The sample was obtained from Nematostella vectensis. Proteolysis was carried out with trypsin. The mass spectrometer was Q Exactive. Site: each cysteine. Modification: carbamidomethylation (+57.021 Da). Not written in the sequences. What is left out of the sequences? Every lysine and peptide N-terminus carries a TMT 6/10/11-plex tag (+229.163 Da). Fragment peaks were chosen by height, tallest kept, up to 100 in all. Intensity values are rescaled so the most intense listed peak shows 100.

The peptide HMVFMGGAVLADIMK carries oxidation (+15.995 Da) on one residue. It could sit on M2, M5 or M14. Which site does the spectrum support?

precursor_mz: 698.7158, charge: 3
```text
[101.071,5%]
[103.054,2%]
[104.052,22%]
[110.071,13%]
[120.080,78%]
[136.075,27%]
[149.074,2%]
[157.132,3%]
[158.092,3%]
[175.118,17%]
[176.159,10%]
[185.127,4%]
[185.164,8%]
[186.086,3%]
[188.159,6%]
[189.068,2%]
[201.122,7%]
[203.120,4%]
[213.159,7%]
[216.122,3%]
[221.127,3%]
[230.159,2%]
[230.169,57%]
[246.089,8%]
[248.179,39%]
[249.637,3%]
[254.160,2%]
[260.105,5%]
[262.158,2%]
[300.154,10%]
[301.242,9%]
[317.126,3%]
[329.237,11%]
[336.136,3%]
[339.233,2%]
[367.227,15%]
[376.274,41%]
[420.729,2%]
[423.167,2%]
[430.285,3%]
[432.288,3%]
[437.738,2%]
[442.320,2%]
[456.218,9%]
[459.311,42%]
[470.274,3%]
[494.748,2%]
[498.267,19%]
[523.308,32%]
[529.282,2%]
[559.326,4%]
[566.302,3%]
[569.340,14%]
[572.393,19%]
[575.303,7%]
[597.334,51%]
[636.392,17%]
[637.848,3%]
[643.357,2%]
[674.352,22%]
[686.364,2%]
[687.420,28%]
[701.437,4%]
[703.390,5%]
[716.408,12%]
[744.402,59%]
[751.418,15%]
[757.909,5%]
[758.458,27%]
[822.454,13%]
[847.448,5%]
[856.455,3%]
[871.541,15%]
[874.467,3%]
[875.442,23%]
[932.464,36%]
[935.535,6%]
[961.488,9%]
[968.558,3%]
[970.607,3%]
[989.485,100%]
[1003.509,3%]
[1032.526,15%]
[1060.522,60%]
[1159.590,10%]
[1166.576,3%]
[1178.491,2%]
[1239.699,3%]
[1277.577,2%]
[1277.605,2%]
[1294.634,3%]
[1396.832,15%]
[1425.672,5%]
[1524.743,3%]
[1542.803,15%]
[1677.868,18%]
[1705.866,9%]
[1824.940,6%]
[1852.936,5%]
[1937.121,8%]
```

There is a fit between b6 at 932.464, b7 at 989.485 and b8 at 1060.522 and M14, and none between b6 at 932.464, b7 at 989.485 and b8 at 1060.522 and M5. The ions b4 at 744.402, b7 at 989.485 and b8 at 1060.522 fit M14 and not M2. The site is M14: HMVFMGGAVLADIM[Oxidation]K.

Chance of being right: 99%
Annotated peaks:
104.052,imm. M
110.071,imm. H
120.080,imm. F
157.132,int. LA-CO
185.127,int. LA
185.164,int. VL-CO
186.086,int. GGA
189.068,int. MG
213.159,int. VL
230.159,y2-CH4SO^2+
230.169,tag ion
246.089,int. MGG
249.637,b2^2+
262.158,y2^2+
300.154,int. LAD
317.126,int. MGGA
336.136,int. FMG
339.233,a1
367.227,b1
376.274,y1
459.311,y2-CH4SO
470.274,a2
498.267,b2
523.308,y2
569.340,a3
572.393,y3-CH4SO
597.334,b3
636.392,y3
687.420,y4-CH4SO
716.408,a4
744.402,b4
751.418,y4
758.458,y5-CH4SO
822.454,y5
847.448,a5
871.541,y6-CH4SO
875.442,b5
932.464,b6
935.535,y6
961.488,a7
970.607,y7-CH4SO
989.485,b7
1032.526,a8
1060.522,b8
1159.590,b9